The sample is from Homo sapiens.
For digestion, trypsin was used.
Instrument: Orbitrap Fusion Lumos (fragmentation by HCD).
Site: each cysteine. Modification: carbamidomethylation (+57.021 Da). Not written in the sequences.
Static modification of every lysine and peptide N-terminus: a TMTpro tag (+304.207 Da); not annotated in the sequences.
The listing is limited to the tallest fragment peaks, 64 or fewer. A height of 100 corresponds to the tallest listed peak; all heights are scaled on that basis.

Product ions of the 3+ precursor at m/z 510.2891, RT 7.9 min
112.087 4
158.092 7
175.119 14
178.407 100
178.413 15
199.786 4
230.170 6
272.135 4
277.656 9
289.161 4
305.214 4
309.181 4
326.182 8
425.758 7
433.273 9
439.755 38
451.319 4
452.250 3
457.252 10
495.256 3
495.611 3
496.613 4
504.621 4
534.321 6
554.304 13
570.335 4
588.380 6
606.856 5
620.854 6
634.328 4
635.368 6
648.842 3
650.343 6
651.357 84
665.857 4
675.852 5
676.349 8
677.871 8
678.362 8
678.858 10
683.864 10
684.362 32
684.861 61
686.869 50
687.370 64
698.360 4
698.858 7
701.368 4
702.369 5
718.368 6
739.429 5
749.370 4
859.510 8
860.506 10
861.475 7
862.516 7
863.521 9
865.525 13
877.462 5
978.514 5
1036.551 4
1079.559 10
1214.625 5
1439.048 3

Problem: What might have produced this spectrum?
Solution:
* QTTSRPPPAGGR (almost certain)

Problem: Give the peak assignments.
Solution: 175.119 = y1+ | 289.161 = y3+ | 457.252 = y5+ | 554.304 = y6+ | 277.656 = y6++ | 651.357 = y7+ | 326.182 = y7++ | 433.273 = b1+ | 534.321 = b2+ | 635.368 = b3+ | 439.755 = b5++ | 620.854 = b9++ | 677.871 = b11++ | 158.092 = y1-NH3+ | 272.135 = y3-NH3+ | 634.328 = y7-NH3+ | 877.462 = y9-NH3+ | 978.514 = y10-NH3+ | 1079.559 = y11-NH3+ | 861.475 = b5-NH3+ | 112.087 = imm(R-NH3) | 305.214 = cleaved tag

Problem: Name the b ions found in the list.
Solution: b1, b2, b3, b5, b9 and b11.